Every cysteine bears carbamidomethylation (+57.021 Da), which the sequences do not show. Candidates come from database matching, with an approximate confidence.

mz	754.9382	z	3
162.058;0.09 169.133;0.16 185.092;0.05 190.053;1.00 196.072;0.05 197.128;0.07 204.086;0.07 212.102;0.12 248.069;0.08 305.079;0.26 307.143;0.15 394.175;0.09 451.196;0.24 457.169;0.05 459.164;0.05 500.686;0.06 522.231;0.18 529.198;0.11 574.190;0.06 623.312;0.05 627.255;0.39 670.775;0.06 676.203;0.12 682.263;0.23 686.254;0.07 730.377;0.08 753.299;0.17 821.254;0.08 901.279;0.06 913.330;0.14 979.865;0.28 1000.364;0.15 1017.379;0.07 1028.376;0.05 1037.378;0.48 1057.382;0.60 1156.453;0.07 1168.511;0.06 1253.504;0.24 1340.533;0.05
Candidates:
#1 [Acetyl]-M[Oxidation]DPNCSCSPVGSCACAGSCK: confident
Molecular formula: C83H135N27O35S6 | Precursor error: -0.5 ppm | Intensity explained: 90% | Cleavages seen: 15 of 19 | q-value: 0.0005 | Order not shown by the fragments: P3-C5, S6-C7, C19-K20
Fragment ions:
162.06: a1
169.13: internal-PV-CO
185.09: internal-SP
190.05: b1
197.13: internal-PV
212.10: internal-PN
248.07: internal-CS
305.08: b2
307.14: y2
394.18: y3
451.20: y4
457.17: y8(2+)
459.16: internal-PNCS
500.69: y9(2+)
522.23: y5
529.20: y10(2+)
627.26: y12(2+)
670.78: y13(2+)
676.20: b5
682.26: y6
753.30: y7
913.33: y8
979.87: y18(2+)
1000.36: y9
1028.38: y19-H2O(2+)
1037.38: y19(2+)
1057.38: y10
1156.45: y11
1253.50: y12
1340.53: y13

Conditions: The protease used was trypsin. The data were collected using HCD fragmentation.